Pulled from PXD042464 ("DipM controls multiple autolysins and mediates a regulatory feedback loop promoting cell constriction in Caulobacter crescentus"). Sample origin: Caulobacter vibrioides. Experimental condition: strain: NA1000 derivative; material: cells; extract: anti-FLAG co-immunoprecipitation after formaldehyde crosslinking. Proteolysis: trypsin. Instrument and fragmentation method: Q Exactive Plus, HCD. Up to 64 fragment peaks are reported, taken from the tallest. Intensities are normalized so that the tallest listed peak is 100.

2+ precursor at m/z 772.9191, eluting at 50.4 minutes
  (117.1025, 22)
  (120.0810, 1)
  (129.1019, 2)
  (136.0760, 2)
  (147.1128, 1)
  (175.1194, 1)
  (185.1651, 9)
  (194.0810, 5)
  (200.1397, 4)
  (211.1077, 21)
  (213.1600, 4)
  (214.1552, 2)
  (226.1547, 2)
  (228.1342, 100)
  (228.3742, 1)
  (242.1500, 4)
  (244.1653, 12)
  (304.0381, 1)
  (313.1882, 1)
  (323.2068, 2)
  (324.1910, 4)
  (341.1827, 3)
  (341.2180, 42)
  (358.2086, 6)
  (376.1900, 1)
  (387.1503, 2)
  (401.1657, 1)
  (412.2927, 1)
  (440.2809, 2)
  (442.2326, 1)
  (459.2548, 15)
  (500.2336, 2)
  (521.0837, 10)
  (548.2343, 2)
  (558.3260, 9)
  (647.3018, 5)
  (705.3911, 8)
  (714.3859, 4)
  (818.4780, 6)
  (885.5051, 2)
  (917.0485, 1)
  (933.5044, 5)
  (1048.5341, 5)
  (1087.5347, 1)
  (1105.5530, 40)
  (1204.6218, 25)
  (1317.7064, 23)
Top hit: VQLVGDDLFVTNPK
Confidence in the match: 99%
Molecular formula: C70H113N17O22 | Theoretical neutral mass: 1543.8246 Da | Precursor error: -0.6 ppm | Cleavages seen: 12 of 13 | Protein match: Enolase (eno, B8GW68) | Protein's organism: Caulobacter vibrioides | Precursor neutral mass: 1543.824 Da | Order taken from the database: V1-Q2
Marked peaks: 228.1342 b(2) | 341.2180 b(3) | 1105.5530 y(10) | 1204.6218 y(11) | 1317.7064 y(12) | 211.1077 b(2)-NH3 | 459.2548 y(4) | 244.1653 y(2) | 558.3260 y(5) | 185.1651 internal LV-CO | 705.3911 y(6) | 358.2086 y(3) | 818.4780 y(7) | 933.5044 y(8) | 1048.5341 y(9) | 213.1600 internal LV | 200.1397 a(2) | 714.3859 y(13)-H2O++ | 242.1500 internal QL | 324.1910 b(3)-NH3 | 341.1827 y(3)-NH3 | 129.1019 y(1)-H2O | 214.1552 internal QL-CO | 226.1547 y(2)-H2O | 323.2068 b(3)-H2O | 387.1503 internal VGDD | 120.0810 immonium F | 401.1657 internal GDDL | 376.1900 internal DLF | 147.1128 y(1) | 1087.5347 y(10)-H2O | 442.2326 y(4)-NH3